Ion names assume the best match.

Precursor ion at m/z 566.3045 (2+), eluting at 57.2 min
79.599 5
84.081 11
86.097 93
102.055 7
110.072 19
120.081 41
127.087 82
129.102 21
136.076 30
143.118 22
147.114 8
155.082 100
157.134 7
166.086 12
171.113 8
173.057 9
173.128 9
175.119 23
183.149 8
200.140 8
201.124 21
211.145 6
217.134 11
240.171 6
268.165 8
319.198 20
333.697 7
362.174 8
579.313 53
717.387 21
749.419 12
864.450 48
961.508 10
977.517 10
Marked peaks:
m/z 147.114: y1 +K
m/z 319.198: y3 +TA
m/z 579.313: y5 +PY
m/z 749.419: y7 +GI
m/z 864.450: y8 +D
m/z 155.082: b2 +GP
m/z 268.165: b3 +L
m/z 129.102: y1-18
m/z 200.140: y2-18
m/z 201.124: y2-17
m/z 127.087: a2
m/z 240.171: a3
m/z 143.118: int(GI-28)
m/z 171.113: int(GI)
m/z 173.057: int(DG)
m/z 183.149: int(PL-28)
m/z 211.145: int(PL)
m/z 84.081: imm. K-17
m/z 86.097: imm. L/I
m/z 136.076: imm. Y
Rank 1: GPLDGIPYTAK (0.99)
PTMs: none
Molecular formula: C52H82N12O16
Calculated monoisotopic mass: 1130.5972 Da
Precursor error: -2.4 ppm
Share of listed intensity explained: 75%
Bonds covered: 6 of 10
Stretches of unproven order: G1-P2, G5-I6, P7-Y8, T9-A10

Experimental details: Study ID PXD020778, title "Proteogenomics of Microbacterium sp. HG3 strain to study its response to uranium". The sample analysed here came from Microbacterium sp. Recorded for this sample: strain: HG3. Digested with trypsin. Mass spectrometer: Q Exactive HF.